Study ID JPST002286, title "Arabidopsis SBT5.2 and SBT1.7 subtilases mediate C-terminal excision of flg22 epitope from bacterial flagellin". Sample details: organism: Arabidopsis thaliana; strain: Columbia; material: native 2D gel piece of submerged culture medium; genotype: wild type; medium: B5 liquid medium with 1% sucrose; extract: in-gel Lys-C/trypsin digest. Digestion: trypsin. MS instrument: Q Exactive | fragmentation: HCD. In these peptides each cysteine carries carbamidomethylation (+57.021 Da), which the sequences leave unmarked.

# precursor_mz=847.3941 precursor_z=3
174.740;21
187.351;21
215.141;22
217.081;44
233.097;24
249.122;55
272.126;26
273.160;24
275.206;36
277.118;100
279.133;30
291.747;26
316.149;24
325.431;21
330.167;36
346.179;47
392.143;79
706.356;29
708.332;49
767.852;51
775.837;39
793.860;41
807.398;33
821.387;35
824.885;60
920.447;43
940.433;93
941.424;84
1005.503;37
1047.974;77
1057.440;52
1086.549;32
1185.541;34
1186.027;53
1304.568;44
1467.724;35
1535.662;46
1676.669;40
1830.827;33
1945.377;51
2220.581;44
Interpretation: GIFEDVTMIMVGDHGMVGTCDKK, probability 0.90
Theoretical neutral mass: 2539.1579 Da
Mass error: +1.0 ppm
Backbone bonds with an ion: 7 of 22
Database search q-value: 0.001
Neutral mass: 2539.160 Da
Residues the ladder does not order: G1-I2, F3-V6, T7-I9, M10-V11, G12-M16, G18-D21
Annotation:
| m/z | ion |
|---|---|
| 940.43 | y17++ |
| 392.14 | int(FED) |
| 767.85 | y14++ |
| 708.33 | y6 |
| 346.18 | int(TMI) |
| 1304.57 | y12 |
| 920.45 | y8-H2O |
| 275.21 | y2 |
| 1185.54 | y21++ |
| 807.40 | y7 |
| 272.13 | int(VGD) |
| 316.15 | int(DVT) |